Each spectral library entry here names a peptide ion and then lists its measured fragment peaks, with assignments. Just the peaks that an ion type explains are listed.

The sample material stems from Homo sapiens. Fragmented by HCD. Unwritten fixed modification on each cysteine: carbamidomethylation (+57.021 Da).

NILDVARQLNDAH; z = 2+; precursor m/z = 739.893
110.072; 456 imm. H
156.077; 1000 y1
200.140; 580 a2
209.104; 84 y2-H2O
227.115; 350 y2
228.135; 278 b2
341.219; 70 b3
342.142; 70 y3
456.185; 68 y4
456.249; 59 b4
512.271; 73 y9++
555.314; 21 b5
569.270; 20 y5
569.785; 25 y10++
617.815; 14 y11-NH3++
618.317; 15 y11-NH3++ M+1
626.327; 133 y11++
680.305; 18 y6-NH3
682.871; 24 y12++
697.327; 15 y6
730.887; 68 prec-H2O++
731.379; 181 prec-NH3++
782.452; 37 b7
853.431; 39 y7
907.444; 15 y8-NH3
910.513; 41 b8
924.467; 93 y8
1006.507; 16 y9-NH3
1121.547; 22 y10-NH3
1137.643; 44 b10
1138.563; 133 y10
1234.622; 17 y11-NH3
1235.638; 52 b11-NH3
1251.650; 127 y11
1252.666; 398 b11
1306.679; 35 b12-NH3
1323.706; 295 b12
Probability: 99%

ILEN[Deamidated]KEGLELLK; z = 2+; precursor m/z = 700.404
768.358; 137 b7-NH3
785.396; 111 b7
929.550; 325 y8
1027.547; 197 y9-NH3
1044.580; 1000 y9
1155.614; 398 y10-H2O
1173.625; 883 y10
1286.711; 119 y11
1287.721; 125 y11 M+1
Probability: 99%